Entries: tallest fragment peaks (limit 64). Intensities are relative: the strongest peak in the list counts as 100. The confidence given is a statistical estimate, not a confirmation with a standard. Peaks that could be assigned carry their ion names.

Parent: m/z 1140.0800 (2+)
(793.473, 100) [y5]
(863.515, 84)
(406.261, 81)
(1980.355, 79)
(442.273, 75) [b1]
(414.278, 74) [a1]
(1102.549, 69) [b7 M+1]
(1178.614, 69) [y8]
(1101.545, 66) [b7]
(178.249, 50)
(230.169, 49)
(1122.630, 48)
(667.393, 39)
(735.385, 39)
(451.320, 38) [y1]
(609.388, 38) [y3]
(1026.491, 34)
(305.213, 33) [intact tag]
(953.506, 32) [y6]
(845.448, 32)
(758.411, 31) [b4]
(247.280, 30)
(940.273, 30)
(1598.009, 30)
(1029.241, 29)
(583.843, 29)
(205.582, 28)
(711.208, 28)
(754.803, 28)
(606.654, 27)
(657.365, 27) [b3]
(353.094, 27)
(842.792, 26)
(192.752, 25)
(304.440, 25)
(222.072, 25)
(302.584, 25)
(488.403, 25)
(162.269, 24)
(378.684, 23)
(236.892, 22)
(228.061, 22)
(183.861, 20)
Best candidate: [+304.2071]-HSQTIDDPQC[+57.0215]PSGTK[+304.2071] [firm]
Modified residues: a TMTpro tag on the N-terminus, carbamidomethylation on C10 and a TMTpro tag on K15 | Mass error: -2.4 ppm | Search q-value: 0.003 | Organism: Homo sapiens | Observed mass: 2278.145 Da

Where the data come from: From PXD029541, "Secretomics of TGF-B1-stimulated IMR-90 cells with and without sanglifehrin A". Source organism: Homo sapiens. Recorded for this sample: strain: IMR-90; material: lung fibroblast culture supernatant (secretome); method: TMT multiplexed, Orbitrap Fusion Lumos; extract: tryptic peptides. The sample was digested using trypsin.